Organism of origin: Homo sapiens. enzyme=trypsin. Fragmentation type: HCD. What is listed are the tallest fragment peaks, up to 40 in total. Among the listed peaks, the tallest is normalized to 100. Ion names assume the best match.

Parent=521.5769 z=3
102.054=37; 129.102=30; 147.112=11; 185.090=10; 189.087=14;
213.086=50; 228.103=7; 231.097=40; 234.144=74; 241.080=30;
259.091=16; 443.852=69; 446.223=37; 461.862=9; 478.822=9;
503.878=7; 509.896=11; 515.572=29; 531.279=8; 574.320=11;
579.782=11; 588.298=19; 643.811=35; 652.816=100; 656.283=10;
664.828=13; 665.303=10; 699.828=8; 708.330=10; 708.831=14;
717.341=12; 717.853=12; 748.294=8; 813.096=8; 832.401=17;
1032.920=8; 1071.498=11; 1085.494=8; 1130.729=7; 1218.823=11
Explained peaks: y1 +K at 147.112, y2 +S at 234.144, y4 +PD at 446.223, y5 +K at 574.320, y7 +EE at 832.401, y9(2+) +TK at 531.279, y10(2+) +N at 588.298, y11(2+) +E at 652.816, y12(2+) +E at 717.341, b2 +[Acetyl]-SE at 259.091, b11(2+) at 665.303, y1-H2O at 129.102, y10-NH3(2+) at 579.782, y11-H2O(2+) at 643.811, y12-H2O(2+) at 708.330, y12-NH3(2+) at 708.831, b2-H2O at 241.080, b11-H2O(2+) at 656.283, a1 at 102.054, a2 at 231.097, parent-H2O(3+) at 515.572, int. PD-CO at 185.090, int. PD at 213.086
Top candidate: [Acetyl]-SEENTKEEKPDSK (prob. 0.99)
Share of listed intensity explained: 74%; Observed mass: 1561.709 Da